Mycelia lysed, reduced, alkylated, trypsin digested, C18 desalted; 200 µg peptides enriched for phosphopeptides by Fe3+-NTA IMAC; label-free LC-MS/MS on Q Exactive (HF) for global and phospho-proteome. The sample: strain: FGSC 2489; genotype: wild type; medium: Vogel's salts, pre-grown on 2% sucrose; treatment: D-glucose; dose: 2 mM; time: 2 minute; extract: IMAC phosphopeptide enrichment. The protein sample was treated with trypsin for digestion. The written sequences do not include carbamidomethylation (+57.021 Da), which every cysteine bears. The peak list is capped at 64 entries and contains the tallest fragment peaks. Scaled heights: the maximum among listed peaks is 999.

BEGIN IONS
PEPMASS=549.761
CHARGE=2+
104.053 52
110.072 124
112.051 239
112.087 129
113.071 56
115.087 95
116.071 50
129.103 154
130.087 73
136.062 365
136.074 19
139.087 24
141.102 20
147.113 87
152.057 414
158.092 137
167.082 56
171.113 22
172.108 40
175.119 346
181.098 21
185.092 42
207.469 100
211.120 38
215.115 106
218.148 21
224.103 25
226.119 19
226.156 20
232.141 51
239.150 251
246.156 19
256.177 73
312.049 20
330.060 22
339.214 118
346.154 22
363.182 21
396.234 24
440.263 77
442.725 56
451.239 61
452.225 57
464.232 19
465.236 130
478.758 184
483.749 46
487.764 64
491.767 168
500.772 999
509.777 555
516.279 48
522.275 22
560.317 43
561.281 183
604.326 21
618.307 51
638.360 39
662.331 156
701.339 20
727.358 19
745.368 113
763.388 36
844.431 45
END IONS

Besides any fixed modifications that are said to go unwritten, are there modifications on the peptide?
Yes, modified as follows: phosphorylation on T3.

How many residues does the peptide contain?
Residue count: 9.

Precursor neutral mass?
That works out to 1097.507 Da: (m/z − 1.00728) × 2.

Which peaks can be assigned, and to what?
- 175.12: y1
- 232.14: y2
- 363.18: y3
- 464.23: y4
- 561.28: y5
- 662.33: y6
- 256.18: b2
- 158.09: y1-NH3
- 215.12: y2-NH3
- 346.15: y3-NH3
- 224.10: y4-NH3++
- 745.37: y7-H3PO4
- 451.24: y8-H3PO4++
- 239.15: b2-NH3
- 339.21: b3-H3PO4
- 440.26: b4-H3PO4
- 638.36: b6-H3PO4
- 500.77: precursor-H3PO4++
- 104.05: M immonium
- 112.09: R-NH3 immonium

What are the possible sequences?
VRT[+79.9663]TPTMGR
P(correct): 98%

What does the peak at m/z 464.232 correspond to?
What appears at m/z 464.232 is y4, namely the last 4 residues (TMGR), charge 1+.

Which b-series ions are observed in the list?
b2.

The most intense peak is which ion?
m/z 500.772 is precursor-H3PO4++: the whole peptide after loss of phosphoric acid.

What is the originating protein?
Uncharacterized protein (NCU07398, Q7S1L6), residues 155 to 163.